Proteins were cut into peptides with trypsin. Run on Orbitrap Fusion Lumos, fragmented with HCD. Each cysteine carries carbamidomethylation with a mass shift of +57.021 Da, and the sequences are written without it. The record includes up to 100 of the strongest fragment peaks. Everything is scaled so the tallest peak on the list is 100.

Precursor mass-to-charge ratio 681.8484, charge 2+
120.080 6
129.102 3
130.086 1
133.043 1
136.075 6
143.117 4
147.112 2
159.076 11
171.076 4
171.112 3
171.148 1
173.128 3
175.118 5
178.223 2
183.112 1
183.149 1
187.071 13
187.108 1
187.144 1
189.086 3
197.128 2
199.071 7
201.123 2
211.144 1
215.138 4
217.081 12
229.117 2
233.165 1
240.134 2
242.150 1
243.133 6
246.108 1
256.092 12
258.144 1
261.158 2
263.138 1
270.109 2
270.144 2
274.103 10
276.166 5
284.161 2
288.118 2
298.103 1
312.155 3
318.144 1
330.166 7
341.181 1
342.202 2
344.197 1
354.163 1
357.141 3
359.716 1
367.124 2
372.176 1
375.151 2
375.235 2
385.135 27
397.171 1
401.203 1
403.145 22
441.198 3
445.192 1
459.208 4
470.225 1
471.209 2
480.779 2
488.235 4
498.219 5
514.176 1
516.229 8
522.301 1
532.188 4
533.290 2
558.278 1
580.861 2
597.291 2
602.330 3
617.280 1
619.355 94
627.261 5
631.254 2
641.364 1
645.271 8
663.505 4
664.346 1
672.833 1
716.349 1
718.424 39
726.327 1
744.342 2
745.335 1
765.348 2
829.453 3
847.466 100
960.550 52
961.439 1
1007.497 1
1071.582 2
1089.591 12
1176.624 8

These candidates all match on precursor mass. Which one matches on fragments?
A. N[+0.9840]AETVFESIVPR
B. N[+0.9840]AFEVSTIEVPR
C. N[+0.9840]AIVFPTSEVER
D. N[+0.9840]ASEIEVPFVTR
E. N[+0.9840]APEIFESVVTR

Which one? D, N[+0.9840]ASEIEVPFVTR. Ion matches (b and y): 5 for A, 3 for B, 3 for C, 18 for D and 5 for E.

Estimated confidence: confident
Fragment ions: 120.080 Imm-F; 159.076 a2; 173.128 int. VT-CO; 175.118 y1; 183.112 int. VT-H2O; 187.071 b2; 189.086 int. SE-CO; 197.128 int. VP; 199.071 int. SE-H2O; 201.123 int. VT; 215.138 int. EI-CO; 217.081 int. SE; 229.117 int. EV; 243.133 int. EI; 246.108 a3; 256.092 b3-H2O; 270.109 int. ASE-H2O; 274.103 b3; 276.166 y2; 288.118 int. ASE; 312.155 int. SEI-H2O; 330.166 int. SEI; 342.202 int. IEV; 344.197 int. VPF; 354.163 int. EIE-H2O; 359.716 y6 2+; 372.176 int. EIE; 375.151 a4; 375.235 y3; 385.135 b4-H2O; 401.203 int. ASEI; 403.145 b4; 459.208 int. SEIE; 480.779 y8 2+; 488.235 a5; 498.219 b5-H2O; 516.229 b5; 522.301 y4; 602.330 y5-NH3; 617.280 a6; 619.355 y5; 627.261 b6-H2O; 645.271 b6; 716.349 a7; 718.424 y6; 726.327 b7-H2O; 744.342 b7; 829.453 y7-H2O; 847.466 y7; 960.550 y8; 1071.582 y9-H2O; 1089.591 y9; 1176.624 y10